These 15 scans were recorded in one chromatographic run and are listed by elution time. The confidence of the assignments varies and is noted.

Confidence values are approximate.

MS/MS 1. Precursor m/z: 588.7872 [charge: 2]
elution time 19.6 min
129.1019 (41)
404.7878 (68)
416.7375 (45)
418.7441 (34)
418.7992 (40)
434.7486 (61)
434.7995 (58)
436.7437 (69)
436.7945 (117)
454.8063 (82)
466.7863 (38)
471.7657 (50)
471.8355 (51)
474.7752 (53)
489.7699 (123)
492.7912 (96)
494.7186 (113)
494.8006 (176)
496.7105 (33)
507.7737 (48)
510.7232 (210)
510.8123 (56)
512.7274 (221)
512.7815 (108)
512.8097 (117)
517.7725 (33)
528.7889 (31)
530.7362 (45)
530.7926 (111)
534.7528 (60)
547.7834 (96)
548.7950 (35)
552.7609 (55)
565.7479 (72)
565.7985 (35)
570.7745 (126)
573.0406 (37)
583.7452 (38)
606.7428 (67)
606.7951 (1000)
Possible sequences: no confident match

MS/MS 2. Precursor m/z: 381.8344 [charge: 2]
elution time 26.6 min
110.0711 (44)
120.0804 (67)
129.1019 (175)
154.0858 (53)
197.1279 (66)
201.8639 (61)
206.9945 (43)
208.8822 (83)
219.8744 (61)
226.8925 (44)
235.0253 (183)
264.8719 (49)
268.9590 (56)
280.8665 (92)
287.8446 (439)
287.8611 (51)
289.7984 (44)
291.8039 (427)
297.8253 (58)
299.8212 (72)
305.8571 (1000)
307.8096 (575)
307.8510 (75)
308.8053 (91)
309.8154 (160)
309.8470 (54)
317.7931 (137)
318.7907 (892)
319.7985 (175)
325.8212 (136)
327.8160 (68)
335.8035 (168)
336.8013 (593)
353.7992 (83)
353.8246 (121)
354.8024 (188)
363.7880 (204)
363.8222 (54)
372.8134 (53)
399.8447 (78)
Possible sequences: no confident match

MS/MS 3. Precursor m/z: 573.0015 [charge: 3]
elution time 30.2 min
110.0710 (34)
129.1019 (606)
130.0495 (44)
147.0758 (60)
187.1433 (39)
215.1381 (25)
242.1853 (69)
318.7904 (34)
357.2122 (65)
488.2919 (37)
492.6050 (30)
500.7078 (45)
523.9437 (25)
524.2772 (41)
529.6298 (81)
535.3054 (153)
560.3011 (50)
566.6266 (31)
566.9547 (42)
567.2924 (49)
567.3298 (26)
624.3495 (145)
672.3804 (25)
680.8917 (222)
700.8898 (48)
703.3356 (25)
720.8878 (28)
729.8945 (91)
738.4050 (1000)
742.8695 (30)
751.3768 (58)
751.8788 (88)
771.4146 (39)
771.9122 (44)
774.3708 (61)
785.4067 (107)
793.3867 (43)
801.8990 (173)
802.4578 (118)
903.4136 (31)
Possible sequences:
1) LKDIKVFNRDRQKG | probable, 90%
PTMs: none
Theoretical neutral mass: 1715.9795 Da
Bonds covered: 6 of 13
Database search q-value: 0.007
Protein's organism: Homo sapiens
Residues whose order the peaks leave open: V6-D10, R11-G14
Fragment ions: 488.2919 (y4+), 560.3011 (y9++), 624.3495 (y10++), 680.8917 (y11++), 738.4050 (y12++), 492.6050 (y12+++), 802.4578 (y13++), 535.3054 (y13+++), 242.1853 (b2+), 357.2122 (b3+), 672.3804 (y11-NH3++), 729.8945 (y12-NH3++)

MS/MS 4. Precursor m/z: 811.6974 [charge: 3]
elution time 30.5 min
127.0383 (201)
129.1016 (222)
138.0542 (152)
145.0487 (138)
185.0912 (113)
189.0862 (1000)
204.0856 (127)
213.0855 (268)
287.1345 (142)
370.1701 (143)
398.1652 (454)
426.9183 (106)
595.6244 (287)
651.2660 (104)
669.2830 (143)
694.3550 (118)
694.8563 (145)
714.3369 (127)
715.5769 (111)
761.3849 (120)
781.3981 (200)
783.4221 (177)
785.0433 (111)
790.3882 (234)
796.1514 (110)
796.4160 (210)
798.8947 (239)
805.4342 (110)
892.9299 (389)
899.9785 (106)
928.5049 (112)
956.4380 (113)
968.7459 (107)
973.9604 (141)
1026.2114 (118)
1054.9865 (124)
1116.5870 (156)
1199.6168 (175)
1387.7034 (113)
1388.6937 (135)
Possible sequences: none found

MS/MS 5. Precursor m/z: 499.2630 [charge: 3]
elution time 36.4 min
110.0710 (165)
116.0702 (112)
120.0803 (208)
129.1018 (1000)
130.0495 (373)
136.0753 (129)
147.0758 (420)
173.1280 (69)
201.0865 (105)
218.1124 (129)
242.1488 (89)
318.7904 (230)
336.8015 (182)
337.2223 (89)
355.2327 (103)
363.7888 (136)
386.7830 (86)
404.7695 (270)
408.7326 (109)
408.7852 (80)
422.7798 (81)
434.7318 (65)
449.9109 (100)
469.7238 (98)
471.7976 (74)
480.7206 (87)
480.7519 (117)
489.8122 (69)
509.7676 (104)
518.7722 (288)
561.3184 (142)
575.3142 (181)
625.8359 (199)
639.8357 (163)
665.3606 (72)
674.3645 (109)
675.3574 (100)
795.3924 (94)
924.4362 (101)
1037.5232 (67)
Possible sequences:
1) (ac)-AKIAKTHEDIEAQ | probable, 95%
PTMs: acetylation on the N-terminus
Theoretical neutral mass: 1494.7678 Da
Bonds covered: 6 of 12
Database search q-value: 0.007
Protein's organism: Homo sapiens
Residues whose order the peaks leave open: A1-K2, A4-D9
Fragment ions: 147.0758 (y1+), 218.1124 (y2+), 242.1488 (b2+), 355.2327 (b3+), 518.7722 (b9++), 575.3142 (b10++), 639.8357 (b11++), 675.3574 (b12++), 130.0495 (y1-NH3+), 201.0865 (y2-NH3+), 337.2223 (b3-H2O+), 509.7676 (b9-H2O++), 110.0710 (imm. H)

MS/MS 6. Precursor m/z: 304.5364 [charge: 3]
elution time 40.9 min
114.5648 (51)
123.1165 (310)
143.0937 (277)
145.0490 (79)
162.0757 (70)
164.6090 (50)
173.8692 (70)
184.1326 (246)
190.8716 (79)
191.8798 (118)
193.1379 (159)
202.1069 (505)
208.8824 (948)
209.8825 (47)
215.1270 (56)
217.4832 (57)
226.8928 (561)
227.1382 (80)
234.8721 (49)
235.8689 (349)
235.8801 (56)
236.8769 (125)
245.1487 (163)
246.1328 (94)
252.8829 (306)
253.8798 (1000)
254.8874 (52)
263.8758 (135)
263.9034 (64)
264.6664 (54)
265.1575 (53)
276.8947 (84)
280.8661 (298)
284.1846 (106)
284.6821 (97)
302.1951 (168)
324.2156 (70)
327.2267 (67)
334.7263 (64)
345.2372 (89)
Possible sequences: unknown

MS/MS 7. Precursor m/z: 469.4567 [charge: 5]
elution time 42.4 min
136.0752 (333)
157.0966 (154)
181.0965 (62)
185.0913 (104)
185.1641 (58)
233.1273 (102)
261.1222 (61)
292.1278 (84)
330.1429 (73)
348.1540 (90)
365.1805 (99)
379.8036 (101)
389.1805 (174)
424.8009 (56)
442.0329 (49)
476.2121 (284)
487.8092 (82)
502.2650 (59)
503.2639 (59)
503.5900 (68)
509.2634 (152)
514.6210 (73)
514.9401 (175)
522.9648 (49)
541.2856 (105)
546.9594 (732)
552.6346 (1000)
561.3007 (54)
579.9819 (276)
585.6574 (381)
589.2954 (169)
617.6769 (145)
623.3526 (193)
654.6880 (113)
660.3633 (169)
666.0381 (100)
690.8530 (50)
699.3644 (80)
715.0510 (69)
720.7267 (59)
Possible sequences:
1) SPYQLVLQHSRLRGRQHGPN | probable, 90%
PTMs: none
Theoretical neutral mass: 2342.2468 Da
Bonds covered: 6 of 19
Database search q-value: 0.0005
Protein's organism: Homo sapiens
Residues whose order the peaks leave open: S1-P2, Q8-N20
Fragment ions: 514.9401 (y13+++), 552.6346 (y14+++), 585.6574 (y15+++), 623.3526 (y16+++), 666.0381 (y17+++), 185.0913 (b2+), 348.1540 (b3+), 476.2121 (b4+), 589.2954 (b5+), 509.2634 (y9-NH3++), 699.3644 (y12-NH3++), 330.1429 (b3-H2O+), 157.0966 (a2+), 561.3007 (a5+), 233.1273 (internal-PY-CO), 261.1222 (internal-PY), 292.1278 (internal-YQ), 389.1805 (internal-PYQ), 502.2650 (internal-PYQL), 136.0752 (imm. Y)

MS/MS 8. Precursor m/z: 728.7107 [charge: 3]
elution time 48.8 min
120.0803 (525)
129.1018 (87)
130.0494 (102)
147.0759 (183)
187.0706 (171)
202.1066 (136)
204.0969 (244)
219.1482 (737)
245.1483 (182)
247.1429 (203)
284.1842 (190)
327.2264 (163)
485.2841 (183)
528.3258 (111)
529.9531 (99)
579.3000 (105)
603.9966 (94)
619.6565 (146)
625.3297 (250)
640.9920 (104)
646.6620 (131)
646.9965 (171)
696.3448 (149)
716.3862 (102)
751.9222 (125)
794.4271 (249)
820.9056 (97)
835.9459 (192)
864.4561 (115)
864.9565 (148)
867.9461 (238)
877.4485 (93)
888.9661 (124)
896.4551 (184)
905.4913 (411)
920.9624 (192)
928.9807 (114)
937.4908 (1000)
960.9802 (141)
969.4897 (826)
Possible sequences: unidentified

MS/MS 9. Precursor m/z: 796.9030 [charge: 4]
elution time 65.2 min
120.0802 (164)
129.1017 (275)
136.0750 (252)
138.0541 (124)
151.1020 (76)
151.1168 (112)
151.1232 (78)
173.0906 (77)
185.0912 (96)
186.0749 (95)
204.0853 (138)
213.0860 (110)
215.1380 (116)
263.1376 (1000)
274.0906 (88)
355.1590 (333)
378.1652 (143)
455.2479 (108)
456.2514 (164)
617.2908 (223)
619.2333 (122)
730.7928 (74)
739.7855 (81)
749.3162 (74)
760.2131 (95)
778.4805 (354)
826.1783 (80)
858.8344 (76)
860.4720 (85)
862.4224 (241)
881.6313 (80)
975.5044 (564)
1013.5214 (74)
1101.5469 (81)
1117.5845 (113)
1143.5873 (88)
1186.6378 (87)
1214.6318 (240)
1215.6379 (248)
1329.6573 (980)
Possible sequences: unassigned

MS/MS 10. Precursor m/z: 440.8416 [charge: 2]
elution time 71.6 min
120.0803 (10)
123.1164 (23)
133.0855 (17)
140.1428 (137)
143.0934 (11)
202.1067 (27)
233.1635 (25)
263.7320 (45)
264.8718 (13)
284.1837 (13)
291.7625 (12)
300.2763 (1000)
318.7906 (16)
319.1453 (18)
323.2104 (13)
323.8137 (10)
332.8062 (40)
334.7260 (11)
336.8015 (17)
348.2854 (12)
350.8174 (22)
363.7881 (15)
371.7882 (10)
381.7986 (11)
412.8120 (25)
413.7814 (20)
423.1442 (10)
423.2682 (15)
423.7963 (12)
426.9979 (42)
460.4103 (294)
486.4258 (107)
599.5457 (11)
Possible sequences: no peptide assigned

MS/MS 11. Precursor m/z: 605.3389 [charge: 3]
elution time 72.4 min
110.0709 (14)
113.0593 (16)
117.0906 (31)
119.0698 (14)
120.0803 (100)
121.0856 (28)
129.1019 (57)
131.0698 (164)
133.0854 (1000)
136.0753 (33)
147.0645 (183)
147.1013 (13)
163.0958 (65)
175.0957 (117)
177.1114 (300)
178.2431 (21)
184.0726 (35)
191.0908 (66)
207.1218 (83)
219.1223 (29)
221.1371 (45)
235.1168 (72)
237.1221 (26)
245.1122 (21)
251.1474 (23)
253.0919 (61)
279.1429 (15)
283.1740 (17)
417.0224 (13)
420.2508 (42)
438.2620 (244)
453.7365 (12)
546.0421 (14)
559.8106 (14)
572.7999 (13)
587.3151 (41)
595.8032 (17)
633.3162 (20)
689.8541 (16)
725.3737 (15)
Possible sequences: not identified

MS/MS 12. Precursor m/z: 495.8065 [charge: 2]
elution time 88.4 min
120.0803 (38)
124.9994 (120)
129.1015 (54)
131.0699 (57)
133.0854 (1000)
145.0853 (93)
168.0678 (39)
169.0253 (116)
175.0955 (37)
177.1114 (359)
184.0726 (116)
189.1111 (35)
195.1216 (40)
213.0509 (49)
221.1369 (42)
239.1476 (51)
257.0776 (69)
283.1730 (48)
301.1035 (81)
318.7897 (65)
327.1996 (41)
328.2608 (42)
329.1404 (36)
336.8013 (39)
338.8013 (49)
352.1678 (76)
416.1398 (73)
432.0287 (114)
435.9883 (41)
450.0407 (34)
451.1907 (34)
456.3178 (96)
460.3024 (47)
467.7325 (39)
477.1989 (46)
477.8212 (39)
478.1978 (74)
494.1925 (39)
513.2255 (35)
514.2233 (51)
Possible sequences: none found

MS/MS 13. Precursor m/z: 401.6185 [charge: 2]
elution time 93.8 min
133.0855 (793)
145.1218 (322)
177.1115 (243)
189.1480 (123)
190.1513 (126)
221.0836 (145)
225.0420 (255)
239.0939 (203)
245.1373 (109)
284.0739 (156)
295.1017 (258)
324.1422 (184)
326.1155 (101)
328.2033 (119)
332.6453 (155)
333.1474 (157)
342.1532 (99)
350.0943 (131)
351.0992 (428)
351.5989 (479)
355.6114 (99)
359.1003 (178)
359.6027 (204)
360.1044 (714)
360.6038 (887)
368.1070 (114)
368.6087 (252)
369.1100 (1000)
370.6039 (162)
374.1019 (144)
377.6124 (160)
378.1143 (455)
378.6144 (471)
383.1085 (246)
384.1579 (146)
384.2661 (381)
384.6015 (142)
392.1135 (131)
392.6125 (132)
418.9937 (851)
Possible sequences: no peptide assigned

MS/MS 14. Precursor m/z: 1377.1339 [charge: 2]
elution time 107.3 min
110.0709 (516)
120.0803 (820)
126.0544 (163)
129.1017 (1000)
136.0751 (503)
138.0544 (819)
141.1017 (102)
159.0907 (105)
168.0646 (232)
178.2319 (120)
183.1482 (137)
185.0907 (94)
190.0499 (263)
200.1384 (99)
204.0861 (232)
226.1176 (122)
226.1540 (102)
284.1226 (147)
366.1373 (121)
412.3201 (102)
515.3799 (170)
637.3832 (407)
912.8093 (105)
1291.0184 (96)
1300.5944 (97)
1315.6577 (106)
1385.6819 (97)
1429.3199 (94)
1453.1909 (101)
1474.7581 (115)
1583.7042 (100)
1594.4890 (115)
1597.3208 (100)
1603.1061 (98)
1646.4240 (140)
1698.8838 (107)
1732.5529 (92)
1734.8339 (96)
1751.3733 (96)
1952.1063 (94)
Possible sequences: unassigned

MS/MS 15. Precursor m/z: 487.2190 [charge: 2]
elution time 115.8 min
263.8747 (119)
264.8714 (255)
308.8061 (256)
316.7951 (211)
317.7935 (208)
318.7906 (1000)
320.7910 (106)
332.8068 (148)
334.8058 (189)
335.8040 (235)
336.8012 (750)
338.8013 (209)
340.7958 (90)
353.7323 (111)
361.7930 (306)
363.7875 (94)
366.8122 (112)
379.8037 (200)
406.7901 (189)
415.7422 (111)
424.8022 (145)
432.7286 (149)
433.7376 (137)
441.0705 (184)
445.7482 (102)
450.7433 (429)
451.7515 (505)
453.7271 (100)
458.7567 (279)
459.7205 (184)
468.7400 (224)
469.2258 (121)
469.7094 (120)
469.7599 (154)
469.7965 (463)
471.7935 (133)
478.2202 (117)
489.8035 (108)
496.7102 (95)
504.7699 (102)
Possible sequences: no peptide assigned

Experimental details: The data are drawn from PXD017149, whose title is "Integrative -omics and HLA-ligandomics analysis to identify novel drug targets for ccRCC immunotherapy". Sample origin: Homo sapiens. Sample details: material: tumor tissue; clinical group: clear cell renal cell carcinoma; extract: HLA class II peptides (Tü39 and L243 immunoprecipitation). There was no protease digestion in this experiment. The measurements used LTQ Orbitrap as the mass spectrometer and HCD for fragmentation.